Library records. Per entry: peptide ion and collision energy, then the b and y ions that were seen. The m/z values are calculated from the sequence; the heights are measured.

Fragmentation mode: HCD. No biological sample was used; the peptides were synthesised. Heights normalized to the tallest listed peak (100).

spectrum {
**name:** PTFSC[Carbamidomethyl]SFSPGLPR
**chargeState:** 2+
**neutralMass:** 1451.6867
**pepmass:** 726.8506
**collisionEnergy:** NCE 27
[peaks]
175.119 9 (y1)
199.108 74 (b2)
272.172 52 (y2)
346.176 25 (b3)
433.208 18 (b4)
539.330 100 (y5)
626.362 53 (y6)
773.430 39 (y7)
860.462 73 (y8)
914.371 11 (b8)
1020.493 55 (y9)
1107.525 78 (y10)
1254.594 80 (y11)
1355.641 34 (y12)
}

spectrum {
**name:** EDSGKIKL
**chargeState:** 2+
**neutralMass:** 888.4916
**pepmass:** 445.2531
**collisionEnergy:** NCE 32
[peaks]
132.102 37 (y1)
260.197 80 (y2)
373.281 4 (y3)
379.706 2 (b7(2+))
389.130 17 (b4)
517.225 25 (b5)
630.309 100 (b6)
758.404 19 (b7)
}

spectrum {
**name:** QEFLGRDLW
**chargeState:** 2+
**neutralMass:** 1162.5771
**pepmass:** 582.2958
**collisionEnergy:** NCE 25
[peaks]
205.097 41 (y1)
258.108 27 (b2)
318.181 5 (y2)
380.211 9 (y6(2+))
405.177 12 (b3)
423.709 3 (b7(2+))
453.745 12 (y7(2+))
480.251 7 (b8(2+))
518.261 3 (b4)
589.309 6 (y4)
646.331 100 (y5)
731.383 1 (b6)
759.415 40 (y6)
846.410 4 (b7)
906.483 60 (y7)
959.495 17 (b8)
1035.526 6 (y8)
}

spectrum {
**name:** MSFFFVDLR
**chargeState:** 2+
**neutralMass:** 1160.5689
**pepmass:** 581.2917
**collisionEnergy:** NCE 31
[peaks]
175.119 8 (y1)
219.080 25 (b2)
288.203 74 (y2)
366.148 15 (b3)
403.230 12 (y3)
502.298 26 (y4)
513.217 3 (b4)
649.367 100 (y5)
796.435 90 (y6)
943.504 57 (y7)
1030.536 59 (y8)
}

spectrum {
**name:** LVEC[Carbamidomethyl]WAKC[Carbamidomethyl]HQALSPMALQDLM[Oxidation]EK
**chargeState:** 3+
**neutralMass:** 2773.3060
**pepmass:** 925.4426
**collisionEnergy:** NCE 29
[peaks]
147.113 9 (y1)
213.160 56 (b2)
276.155 9 (y2)
342.202 18 (b3)
423.191 13 (y3)
502.233 16 (b4)
536.275 27 (y4)
592.771 13 (b9(2+))
596.291 47 (y10(2+))
639.807 4 (y11(2+))
651.302 20 (y5)
656.800 62 (b10(2+))
688.312 7 (b5)
692.318 82 (b11(2+))
748.860 42 (b12(2+))
759.349 13 (b6)
779.360 29 (y6)
792.377 47 (b13(2+))
840.903 4 (b14(2+))
864.426 7 (y15(2+))
892.444 24 (y7)
906.423 11 (b15(2+))
941.942 13 (b16(2+))
963.482 31 (y8)
998.484 7 (b17(2+))
1008.489 9 (y17(2+))
1044.008 9 (y18(2+))
1047.475 7 (b8)
1094.522 9 (y9)
1120.026 4 (b19(2+))
1137.047 7 (y19(2+))
1176.568 7 (b20(2+))
1184.534 13 (b9)
1191.575 100 (y10)
1250.086 13 (b21(2+))
1278.607 53 (y11)
1281.584 13 (y21(2+))
1391.691 20 (y12)
1462.728 13 (y13)
1496.714 7 (b12)
1583.746 9 (b13)
}

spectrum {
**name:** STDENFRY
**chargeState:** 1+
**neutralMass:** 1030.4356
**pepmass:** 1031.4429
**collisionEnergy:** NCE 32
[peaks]
189.087 3 (b2)
304.114 8 (b3)
338.182 7 (y2)
433.157 13 (b4)
485.251 10 (y3)
599.294 31 (y4)
694.268 9 (b6)
728.336 100 (y5)
843.363 6 (y6)
850.369 23 (b7)
}

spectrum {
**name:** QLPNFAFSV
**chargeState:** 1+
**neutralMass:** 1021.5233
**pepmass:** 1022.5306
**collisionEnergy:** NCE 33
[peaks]
205.118 25 (y2)
242.150 50 (b2)
339.203 31 (b3)
352.187 25 (y3)
570.292 12 (y5)
600.314 19 (b5)
671.351 19 (b6)
781.388 100 (y7)
818.420 6 (b7)
905.452 6 (b8)
}

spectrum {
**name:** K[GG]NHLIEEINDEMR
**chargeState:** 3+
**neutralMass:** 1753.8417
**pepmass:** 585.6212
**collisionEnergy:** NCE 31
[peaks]
175.119 7 (y1)
247.627 1 (b3(2+))
304.169 6 (b4(2+))
306.159 15 (y2)
332.640 3 (y5(2+))
357.188 2 (b2)
360.711 8 (b5(2+))
389.182 4 (y6(2+))
425.233 12 (b6(2+))
435.202 20 (y3)
489.754 21 (b7(2+))
494.247 11 (b3)
546.296 2 (b8(2+))
550.229 29 (y4)
607.331 23 (b4)
660.831 1 (b10(2+))
664.272 100 (y5)
699.838 2 (y11(2+))
720.415 16 (b5)
777.356 27 (y6)
849.458 13 (b6)
906.399 19 (y7)
978.500 37 (b7)
1035.441 19 (y8)
1091.584 4 (b8)
1148.525 4 (y9)
}

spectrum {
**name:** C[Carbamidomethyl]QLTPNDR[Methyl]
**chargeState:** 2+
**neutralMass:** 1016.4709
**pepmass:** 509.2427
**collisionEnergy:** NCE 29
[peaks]
189.135 14 (y1)
258.132 5 (y4(2+))
289.096 68 (b2)
308.656 2 (y5(2+))
402.181 24 (b3)
418.204 2 (y3)
503.228 6 (b4)
515.257 100 (y4)
616.305 69 (y5)
729.389 94 (y6)
857.448 5 (y7)
}

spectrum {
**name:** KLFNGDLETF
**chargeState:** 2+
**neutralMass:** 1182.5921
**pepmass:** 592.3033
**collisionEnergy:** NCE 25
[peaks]
166.086 70 (y1)
242.186 2 (b2)
267.134 77 (y2)
389.255 4 (b3)
394.719 2 (b7(2+))
396.177 2 (y3)
459.240 4 (b8(2+))
503.298 3 (b4)
509.764 15 (b9(2+))
675.346 15 (b6)
788.430 23 (b7)
917.473 100 (b8)
942.420 1 (y8)
1018.520 57 (b9)
}

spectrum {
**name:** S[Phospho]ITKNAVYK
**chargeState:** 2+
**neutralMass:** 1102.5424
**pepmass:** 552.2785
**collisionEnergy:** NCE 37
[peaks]
147.113 80 (y1)
281.090 2 (b2)
310.176 100 (y2)
361.713 3 (y6(2+))
382.137 2 (b3)
409.245 11 (y3)
480.282 12 (y4)
594.325 39 (y5)
624.275 1 (b5)
695.312 6 (b6)
722.420 26 (y6)
794.381 1 (b7)
823.467 32 (y7)
}

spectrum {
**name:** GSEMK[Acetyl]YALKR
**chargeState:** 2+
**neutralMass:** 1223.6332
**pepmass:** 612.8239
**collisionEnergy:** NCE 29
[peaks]
145.061 9 (b2)
175.119 28 (y1)
274.103 26 (b3)
303.214 17 (y2)
405.144 7 (b4)
410.756 14 (y6(2+))
416.298 20 (y3)
476.276 42 (y7(2+))
487.335 37 (y4)
540.797 32 (y8(2+))
584.313 20 (y9(2+))
650.398 100 (y5)
738.313 2 (b6)
809.350 5 (b7)
820.504 67 (y6)
951.544 39 (y7)
1080.587 10 (y8)
}

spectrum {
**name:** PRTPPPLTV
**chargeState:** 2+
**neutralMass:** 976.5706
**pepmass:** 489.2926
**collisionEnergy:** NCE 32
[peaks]
118.086 12 (y1)
219.134 69 (y2)
226.634 5 (b4(2+))
254.161 7 (b2)
275.161 66 (b5(2+))
323.687 89 (b6(2+))
355.209 12 (b3)
380.229 13 (b7(2+))
429.271 2 (y4)
430.753 14 (b8(2+))
452.262 5 (b4)
526.324 5 (y5)
549.314 8 (b5)
623.376 2 (y6)
646.367 3 (b6)
759.451 100 (b7)
860.499 9 (b8)
}

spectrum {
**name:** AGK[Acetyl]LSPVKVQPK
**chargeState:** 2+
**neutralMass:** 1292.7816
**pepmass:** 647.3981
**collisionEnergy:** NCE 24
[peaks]
147.113 3 (y1)
244.166 89 (y2)
299.171 100 (b3)
372.224 10 (y3)
412.255 27 (b4)
441.774 6 (y8(2+))
471.293 12 (y4)
498.316 8 (y9(2+))
499.287 19 (b5)
525.819 8 (b10(2+))
574.345 3 (b11(2+))
583.369 23 (y10(2+))
599.388 7 (y5)
611.880 22 (y11(2+))
695.409 8 (b7)
795.509 77 (y7)
882.541 94 (y8)
922.572 16 (b9)
995.625 45 (y9)
1050.631 81 (b10)
}